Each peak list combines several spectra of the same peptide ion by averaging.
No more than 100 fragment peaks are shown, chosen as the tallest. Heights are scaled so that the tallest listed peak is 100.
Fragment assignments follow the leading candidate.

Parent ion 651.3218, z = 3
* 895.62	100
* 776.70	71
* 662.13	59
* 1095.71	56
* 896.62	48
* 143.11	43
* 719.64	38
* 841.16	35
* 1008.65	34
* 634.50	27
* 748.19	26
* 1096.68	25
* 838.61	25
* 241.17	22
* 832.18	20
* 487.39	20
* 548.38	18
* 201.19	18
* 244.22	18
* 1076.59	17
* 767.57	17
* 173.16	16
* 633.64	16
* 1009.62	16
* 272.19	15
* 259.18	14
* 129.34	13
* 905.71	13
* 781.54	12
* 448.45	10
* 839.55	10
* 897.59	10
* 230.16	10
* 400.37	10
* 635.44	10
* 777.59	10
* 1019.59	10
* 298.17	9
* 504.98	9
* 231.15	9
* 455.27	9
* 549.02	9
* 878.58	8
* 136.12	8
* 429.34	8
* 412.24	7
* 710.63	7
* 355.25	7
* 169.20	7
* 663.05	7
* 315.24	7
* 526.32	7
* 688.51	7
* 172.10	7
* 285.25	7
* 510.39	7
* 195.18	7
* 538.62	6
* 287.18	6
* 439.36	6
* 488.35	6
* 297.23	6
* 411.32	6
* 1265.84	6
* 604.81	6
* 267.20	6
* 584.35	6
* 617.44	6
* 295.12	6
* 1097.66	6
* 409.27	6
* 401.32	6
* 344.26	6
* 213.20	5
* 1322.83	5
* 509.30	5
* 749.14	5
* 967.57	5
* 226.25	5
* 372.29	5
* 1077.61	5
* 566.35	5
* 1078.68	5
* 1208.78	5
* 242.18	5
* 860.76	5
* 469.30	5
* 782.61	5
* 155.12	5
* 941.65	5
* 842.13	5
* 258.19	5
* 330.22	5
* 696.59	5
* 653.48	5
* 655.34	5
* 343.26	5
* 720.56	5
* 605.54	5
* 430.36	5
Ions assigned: 143.11 [b2] | 226.25 [y2-H2O] | 244.22 [y2 or a3] | 272.19 [b3] | 400.37 [y3] | 429.34 [b10++] | 448.45 [y8++] | 487.39 [y4] | 488.35 [y4 iso1] | 504.98 [y9++] | 548.38 [y10++] | 617.44 [y5-NH3] | 633.64 [y12++] | 634.50 [y5] | 635.44 [y5 iso1] | 662.13 [y13++] | 719.64 [y14++] | 748.19 [y15++] | 767.57 [y16-H2O++] | 776.70 [y16++] | 781.54 [y6] | 782.61 [y6 iso1] | 832.18 [y17-H2O++] | 838.61 [y7] | 839.55 [y7 iso1] | 841.16 [y17++] | 878.58 [y8-NH3] | 895.62 [y8] | 896.62 [y8 iso1] | 905.71 [y18++] | 1008.65 [y9] | 1009.62 [y9 iso1] | 1095.71 [y10] | 1096.68 [y10 iso1] | 1208.78 [y11] | 1265.84 [y12] | 1322.83 [y13]
Ranked matches:
1. AAEEGGN[Deamidated]GGLSLGGFFSRPK - 99%
Mods: deamidation on N7
Molecular formula: C85H130N24O29
Theoretical neutral mass: 1950.9436 Da
Cleavages seen: 16 of 19
Order not fixed by the main ion series: R18-K20

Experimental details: Species: Zea mays. The peptide ions were fragmented by HCD. MS2 resolution: low (0.5 m/z tolerance).